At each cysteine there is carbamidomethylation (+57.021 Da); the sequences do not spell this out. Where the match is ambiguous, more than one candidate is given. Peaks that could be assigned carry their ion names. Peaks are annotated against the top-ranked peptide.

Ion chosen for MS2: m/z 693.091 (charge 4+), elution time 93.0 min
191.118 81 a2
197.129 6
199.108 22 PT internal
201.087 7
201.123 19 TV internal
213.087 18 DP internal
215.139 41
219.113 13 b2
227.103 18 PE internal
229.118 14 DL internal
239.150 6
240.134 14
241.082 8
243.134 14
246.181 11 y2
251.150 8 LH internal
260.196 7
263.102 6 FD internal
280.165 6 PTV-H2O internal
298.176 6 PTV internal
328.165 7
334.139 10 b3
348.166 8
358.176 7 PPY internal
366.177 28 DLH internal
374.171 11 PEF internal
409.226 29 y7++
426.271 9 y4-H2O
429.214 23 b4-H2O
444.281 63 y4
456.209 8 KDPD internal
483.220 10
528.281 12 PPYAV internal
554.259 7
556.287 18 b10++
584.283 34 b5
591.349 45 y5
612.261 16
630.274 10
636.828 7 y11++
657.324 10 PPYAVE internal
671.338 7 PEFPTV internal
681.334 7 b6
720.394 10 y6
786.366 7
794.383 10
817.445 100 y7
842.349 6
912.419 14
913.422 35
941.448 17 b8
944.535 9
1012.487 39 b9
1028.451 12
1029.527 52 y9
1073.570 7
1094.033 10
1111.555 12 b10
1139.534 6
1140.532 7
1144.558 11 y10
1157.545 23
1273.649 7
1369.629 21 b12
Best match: AFDLHPPYAVEEQKDPDPEFPTVK
ID confidence: very strong
Mods: none | Monoisotopic mass: 2768.3334 Da | Explained intensity: 72% | Bond coverage: 16 of 23 | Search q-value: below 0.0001 | Order not fixed by the main ion series: A1-F2, L4-H5, P7-Y8, P16-D17, P21-T22, V23-K24

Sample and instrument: The sample under study is from Dicentrarchus labrax. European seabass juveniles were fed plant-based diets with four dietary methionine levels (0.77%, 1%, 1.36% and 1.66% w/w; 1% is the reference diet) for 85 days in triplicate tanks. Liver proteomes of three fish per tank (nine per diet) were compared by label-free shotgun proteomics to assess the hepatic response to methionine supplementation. Experimental condition: material: liver; time: 85 days of feeding. The protein sample was treated with trypsin for digestion. Acquired on Q Exactive.